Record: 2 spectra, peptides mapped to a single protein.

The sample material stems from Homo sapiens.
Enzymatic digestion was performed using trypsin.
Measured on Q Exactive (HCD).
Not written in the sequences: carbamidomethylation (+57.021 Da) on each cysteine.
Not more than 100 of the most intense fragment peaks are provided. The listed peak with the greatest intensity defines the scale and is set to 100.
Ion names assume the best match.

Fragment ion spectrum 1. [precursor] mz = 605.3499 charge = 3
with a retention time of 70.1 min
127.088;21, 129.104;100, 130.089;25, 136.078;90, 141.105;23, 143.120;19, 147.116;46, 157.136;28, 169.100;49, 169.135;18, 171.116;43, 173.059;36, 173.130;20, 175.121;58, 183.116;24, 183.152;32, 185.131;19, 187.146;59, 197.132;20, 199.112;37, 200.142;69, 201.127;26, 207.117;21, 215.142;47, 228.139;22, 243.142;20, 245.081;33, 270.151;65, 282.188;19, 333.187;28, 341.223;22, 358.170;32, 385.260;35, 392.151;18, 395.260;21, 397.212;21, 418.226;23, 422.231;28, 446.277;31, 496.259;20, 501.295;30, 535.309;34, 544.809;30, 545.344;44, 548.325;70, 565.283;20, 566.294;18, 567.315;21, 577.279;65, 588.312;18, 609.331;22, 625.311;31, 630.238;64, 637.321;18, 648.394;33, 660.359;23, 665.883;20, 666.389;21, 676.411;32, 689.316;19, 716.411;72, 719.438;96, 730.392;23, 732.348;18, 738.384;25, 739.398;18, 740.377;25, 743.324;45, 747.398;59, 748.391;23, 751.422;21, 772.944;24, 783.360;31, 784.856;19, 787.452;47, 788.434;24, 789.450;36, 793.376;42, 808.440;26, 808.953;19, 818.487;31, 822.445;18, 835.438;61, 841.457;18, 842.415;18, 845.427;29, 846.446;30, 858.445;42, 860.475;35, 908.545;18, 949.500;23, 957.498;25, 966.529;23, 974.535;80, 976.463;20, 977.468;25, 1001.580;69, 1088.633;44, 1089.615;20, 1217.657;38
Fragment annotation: imm. Y = 136.078 | y12^2 = 716.411 | y4 = 548.325 | y8 = 1001.580 | b3 = 270.151 | y1 = 175.121 | y9 = 1088.633 | a2 = 171.116 | y10 = 1217.657 | b2 = 199.112 | y3 = 385.260 | y5 = 676.411 | y8^2 = 501.295 | y9^2 = 544.809 | y13^2 = 772.944 | y10^2 = 609.331 | y11^2 M+1 = 666.389 | y6^2 = 395.260 | y11^2 = 665.883
Candidates, best first:
1. TPAITLESPDIKYPLR - 99%

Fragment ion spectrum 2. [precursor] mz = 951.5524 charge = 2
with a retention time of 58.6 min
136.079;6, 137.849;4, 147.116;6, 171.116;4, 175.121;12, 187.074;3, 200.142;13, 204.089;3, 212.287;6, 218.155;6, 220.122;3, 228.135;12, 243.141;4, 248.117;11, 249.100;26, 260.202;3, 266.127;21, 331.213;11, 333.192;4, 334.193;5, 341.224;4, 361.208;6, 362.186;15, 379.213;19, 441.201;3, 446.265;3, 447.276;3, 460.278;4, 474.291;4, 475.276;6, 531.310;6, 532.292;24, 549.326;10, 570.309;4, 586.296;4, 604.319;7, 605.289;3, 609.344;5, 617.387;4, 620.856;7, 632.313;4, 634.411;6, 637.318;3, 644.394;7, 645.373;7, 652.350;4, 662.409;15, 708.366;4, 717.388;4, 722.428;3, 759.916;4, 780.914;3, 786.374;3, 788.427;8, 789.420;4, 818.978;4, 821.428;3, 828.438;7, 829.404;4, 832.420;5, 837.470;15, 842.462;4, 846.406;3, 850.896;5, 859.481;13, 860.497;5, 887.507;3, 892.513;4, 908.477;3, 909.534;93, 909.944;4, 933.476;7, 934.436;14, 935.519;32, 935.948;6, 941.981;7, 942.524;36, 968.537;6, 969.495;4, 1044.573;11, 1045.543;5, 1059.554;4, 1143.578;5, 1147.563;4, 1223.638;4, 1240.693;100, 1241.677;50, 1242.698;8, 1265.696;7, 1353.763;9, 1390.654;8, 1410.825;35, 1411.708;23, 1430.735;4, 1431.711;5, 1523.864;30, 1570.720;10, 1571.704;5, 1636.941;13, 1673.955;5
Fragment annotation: y11 = 1240.693 | p-H2O^2 = 942.524 | y13 = 1410.825 | y14 = 1523.864 | b2-NH3 = 249.100 | b5-NH3 = 532.292 | b2 = 266.127 | b3 = 379.213 | b6 = 662.409 | b3-NH3 = 362.186 | y15 = 1636.941 | y7 = 859.481 | y1 = 175.121 | b2-H2O = 248.117 | y9 = 1044.573 | b5 = 549.326 | y12 = 1353.763 | b6-NH3 = 645.373 | y11^2 = 620.856 | b6-H2O = 644.394 | imm. Y = 136.079 | b4-NH3 = 475.276 | a6 = 634.411 | b5-H2O = 531.310 | b3-H2O = 361.208 | y5 = 609.344 | y11-NH3 = 1223.638 | y7-NH3 = 842.462 | y3 = 333.192 | y15^2 = 818.978 | b4-H2O = 474.291 | internal-LG = 171.116 | y6 = 722.428 | y16^2 = 887.507 | y4 = 446.265
Candidates, best first:
1. QHILGLPVGQHIYLSAR - 99%

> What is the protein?
NADH-cytochrome b5 reductase 3 (CYB5R3, P00387).

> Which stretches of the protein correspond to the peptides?
TPAITLESPDIKYPLR (31-46), QHILGLPVGQHIYLSAR (68-84).

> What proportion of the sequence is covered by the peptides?
They cover 11% of the protein, 33 of its 301 residues.